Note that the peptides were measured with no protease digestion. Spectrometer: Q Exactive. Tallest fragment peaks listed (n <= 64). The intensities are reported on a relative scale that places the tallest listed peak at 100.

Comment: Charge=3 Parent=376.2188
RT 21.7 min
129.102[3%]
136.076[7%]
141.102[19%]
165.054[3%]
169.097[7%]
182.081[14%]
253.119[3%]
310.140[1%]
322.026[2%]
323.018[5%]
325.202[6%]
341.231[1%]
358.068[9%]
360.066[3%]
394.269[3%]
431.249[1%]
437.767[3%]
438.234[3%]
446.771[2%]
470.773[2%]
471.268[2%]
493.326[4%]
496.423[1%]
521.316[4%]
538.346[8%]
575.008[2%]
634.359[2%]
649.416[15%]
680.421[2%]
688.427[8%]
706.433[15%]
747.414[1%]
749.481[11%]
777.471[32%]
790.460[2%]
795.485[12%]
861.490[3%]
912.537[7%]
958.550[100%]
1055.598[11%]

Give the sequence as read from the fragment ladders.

The precursor appears at m/z 376.2188 with charge 3+; its neutral mass is 1125.635 Da.

The y series is read from the C-terminus and starts from water plus a proton (19.018):
y1 182.081: +163.063 = Y
y2 253.119: +71.038 = A
y3 310.140: +57.021 = G
y4 438.234: +128.094 = K
y6 634.359: +196.125 = a mass that would fit P + V
y7 790.460: +156.101 = R
y8 861.490: +71.030 = A
y9 958.550: +97.060 = P
y10 1055.598: +97.048 = P
Step from the final y ion to the whole peptide (MH+): 71.04 = A

Putting the steps together: APPAR[196.125 Da]KGAY. This is not a full sequence.

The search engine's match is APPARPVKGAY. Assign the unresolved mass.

196.125 Da is PV, whose residues add up to 196.121.
Total: 1125.629 Da calculated, 1125.635 Da from the precursor.

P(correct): 99%
Peak identities: y1 (182.081) | y2 (253.119) | y3 (310.140) | y4 (438.234) | y6 (634.359) | y7 (790.460) | y8 (861.490) | y8(2+) (431.249) | y9 (958.550) | y10 (1055.598) | b2 (169.097) | b9(2+) (437.767) | y9-17(2+) (471.268) | a2 (141.102) | internal PARPV (521.316) | internal PARPVK (649.416) | immonium Y (136.076)